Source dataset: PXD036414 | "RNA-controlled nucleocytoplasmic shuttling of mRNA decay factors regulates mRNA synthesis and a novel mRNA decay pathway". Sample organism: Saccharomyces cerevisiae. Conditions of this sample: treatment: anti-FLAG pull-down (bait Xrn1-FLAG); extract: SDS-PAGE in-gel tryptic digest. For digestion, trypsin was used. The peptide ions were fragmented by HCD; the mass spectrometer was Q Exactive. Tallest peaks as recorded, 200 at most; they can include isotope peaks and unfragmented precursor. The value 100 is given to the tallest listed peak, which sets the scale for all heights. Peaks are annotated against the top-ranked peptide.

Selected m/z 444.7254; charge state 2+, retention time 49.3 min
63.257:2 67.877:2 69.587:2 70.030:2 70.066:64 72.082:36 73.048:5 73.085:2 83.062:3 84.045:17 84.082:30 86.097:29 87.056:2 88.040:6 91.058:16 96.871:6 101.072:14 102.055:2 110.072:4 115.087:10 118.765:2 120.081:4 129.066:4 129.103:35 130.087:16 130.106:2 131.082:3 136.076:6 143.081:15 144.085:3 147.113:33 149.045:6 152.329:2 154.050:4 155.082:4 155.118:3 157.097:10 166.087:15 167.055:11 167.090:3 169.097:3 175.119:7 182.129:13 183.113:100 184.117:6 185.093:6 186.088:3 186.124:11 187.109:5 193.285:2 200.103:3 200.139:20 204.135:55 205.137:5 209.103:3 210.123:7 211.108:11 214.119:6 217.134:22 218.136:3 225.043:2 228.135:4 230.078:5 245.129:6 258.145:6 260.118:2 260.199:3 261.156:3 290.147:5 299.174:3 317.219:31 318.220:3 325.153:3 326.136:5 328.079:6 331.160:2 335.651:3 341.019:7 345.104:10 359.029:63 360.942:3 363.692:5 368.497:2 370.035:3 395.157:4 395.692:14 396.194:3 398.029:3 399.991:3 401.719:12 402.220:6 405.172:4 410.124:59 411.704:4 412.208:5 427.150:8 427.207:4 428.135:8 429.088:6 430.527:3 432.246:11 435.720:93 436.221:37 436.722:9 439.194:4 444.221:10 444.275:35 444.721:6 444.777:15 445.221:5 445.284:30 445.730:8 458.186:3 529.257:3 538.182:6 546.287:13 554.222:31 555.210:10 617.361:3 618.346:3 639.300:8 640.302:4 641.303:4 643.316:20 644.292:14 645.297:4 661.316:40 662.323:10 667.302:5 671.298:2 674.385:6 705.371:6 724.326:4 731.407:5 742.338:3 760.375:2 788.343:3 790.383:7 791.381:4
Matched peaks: 147.11 [y1 +K] | 204.14 [y2 +G] | 317.22 [y3 +L] | 432.25 [y4 +D] | 546.29 [y5 +N] | 661.32 [y6 +D] | 331.16 [y6^2] | 228.14 [b2 +QV] | 742.34 [b7] | 129.10 [y1-H2O] | 130.09 [y1-NH3] | 186.12 [y2-H2O] | 187.11 [y2-NH3] | 529.26 [y5-NH3] | 644.29 [y6-NH3] | 210.12 [b2-H2O] | 211.11 [b2-NH3] | 325.15 [b3-H2O] | 326.14 [b3-NH3] | 439.19 [b4-H2O] | 554.22 [b5-H2O] | 555.21 [b5-NH3] | 667.30 [b6-H2O] | 724.33 [b7-H2O] | 101.07 [a1] | 200.14 [a2] | 435.72 [precursor-H2O^2] | 230.08 [int(DN)] | 345.10 [int(DND)] | 458.19 [int(DNDL)] | 72.08 [V immonium] | 84.05 [Q-NH3 immonium] | 84.08 [K-NH3 immonium] | 86.10 [L/I immonium] | 87.06 [N immonium] | 88.04 [D immonium] | 73.09 [V immonium+i] | 130.11 [y1-H2O+i] | 205.14 [y2+i] | 318.22 [y3+i] | 436.22 [precursor-H2O^2+i] | 436.72 [precursor-H2O^2+2i] | 645.30 [y6-NH3+i] | 662.32 [y6+i]
Sequence: QVDNDLGK - very strong, 99%
Error: +1.6 ppm
Matched intensity: 45%
Cleavages seen: 6 of 7
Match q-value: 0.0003
Protein match: Nucleolar protein 4 (NOP4, P37838)
Residues: 594-601
Observed mass: 887.436 Da